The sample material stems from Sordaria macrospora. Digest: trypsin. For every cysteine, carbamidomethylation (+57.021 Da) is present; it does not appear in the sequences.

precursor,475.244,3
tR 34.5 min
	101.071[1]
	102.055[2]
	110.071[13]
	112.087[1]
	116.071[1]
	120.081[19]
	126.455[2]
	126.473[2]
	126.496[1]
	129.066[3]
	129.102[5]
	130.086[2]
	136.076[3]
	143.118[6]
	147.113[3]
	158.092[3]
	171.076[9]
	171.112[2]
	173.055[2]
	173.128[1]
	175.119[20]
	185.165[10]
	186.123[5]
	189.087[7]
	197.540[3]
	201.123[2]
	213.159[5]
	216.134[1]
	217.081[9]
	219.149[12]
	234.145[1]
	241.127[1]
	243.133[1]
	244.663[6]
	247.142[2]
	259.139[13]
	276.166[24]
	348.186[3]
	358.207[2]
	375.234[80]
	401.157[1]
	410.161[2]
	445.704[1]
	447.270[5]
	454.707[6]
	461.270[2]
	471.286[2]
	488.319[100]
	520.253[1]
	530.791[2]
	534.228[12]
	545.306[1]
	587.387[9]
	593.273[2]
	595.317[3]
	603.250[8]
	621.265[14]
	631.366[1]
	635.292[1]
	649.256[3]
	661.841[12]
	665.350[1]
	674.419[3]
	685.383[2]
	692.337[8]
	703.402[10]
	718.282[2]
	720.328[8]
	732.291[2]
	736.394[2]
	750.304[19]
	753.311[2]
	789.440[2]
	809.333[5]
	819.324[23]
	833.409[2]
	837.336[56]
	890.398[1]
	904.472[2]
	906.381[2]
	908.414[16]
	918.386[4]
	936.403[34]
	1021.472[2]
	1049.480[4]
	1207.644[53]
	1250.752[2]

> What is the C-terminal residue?
The residue is arginine (R).

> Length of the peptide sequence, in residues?
The peptide is 12 residues long.

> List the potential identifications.
TDFRDDSVIVTR
How sure: 99%

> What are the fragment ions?
175.119 (y1); 276.166 (y2); 375.234 (y3); 488.319 (y4); 244.663 (y4 2+); 587.387 (y5); 674.419 (y6); 789.440 (y7); 904.472 (y8); 530.791 (y9 2+); 1207.644 (y10); 661.841 (y11 2+); 217.081 (b2); 520.253 (b4); 750.304 (b6); 837.336 (b7); 936.403 (b8); 1049.480 (b9); 158.092 (y1-NH3); 259.139 (y2-NH3); 358.207 (y3-NH3); 595.317 (y10-H2O 2+); 732.291 (b6-H2O); 819.324 (b7-H2O); 918.386 (b8-H2O); 189.087 (a2); 908.414 (a8); 173.128 (int(VT-CO)); 185.165 (int(VI-CO)); 201.123 (int(VT)); 213.159 (int(VI)); 534.228 (int(DFRD)); 112.087 (immonium R-NH3); 120.081 (immonium F)